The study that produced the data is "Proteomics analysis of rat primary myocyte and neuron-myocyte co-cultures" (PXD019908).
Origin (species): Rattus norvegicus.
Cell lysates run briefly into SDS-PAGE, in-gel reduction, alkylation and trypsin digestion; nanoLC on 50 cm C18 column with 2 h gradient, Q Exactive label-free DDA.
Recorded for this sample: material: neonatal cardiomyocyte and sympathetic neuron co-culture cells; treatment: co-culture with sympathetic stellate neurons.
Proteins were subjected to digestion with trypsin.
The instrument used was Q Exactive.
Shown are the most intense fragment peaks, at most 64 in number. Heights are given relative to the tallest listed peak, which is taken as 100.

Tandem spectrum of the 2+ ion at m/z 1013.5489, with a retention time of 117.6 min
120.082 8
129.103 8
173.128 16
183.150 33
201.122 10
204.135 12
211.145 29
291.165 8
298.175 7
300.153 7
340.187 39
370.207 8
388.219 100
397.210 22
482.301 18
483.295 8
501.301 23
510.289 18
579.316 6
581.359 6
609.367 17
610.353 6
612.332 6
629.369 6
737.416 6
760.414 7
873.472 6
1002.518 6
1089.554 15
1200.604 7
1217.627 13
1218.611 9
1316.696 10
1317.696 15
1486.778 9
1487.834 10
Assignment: SIPLEGLVQSELMQLPSGK
Confidence: very strong, 99%
Other possibilities: none close
Modified residues: none
Theoretical neutral mass: 2025.0816 Da
Error: +0.8 ppm
Share of listed intensity explained: 85%
Bonds covered: 14 of 18
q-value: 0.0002
Neutral mass: 2025.083 Da
Stretches of unproven order: S1-I2, L4-E5, G6-L7, G18-K19
Ion assignments: y1-H2O at 129.103, a2 at 173.128, internal IP-CO at 183.150, b2 at 201.122, y2 at 204.135, internal IP at 211.145, y3 at 291.165, b3 at 298.175, internal LEG at 300.153, internal PLE at 340.187, y4-H2O at 370.207, y4 at 388.219, internal PLEG at 397.210, y5-H2O at 483.295, y5 at 501.301, internal PLEGL at 510.289, b6-H2O at 579.316, y6-NH3 at 612.332, y6 at 629.369, y7 at 760.414, y8 at 873.472, y9 at 1002.518, y10 at 1089.554, y11-NH3 at 1200.604, y11 at 1217.627, y12 at 1316.696, y12 13C at 1317.696, y14 at 1486.778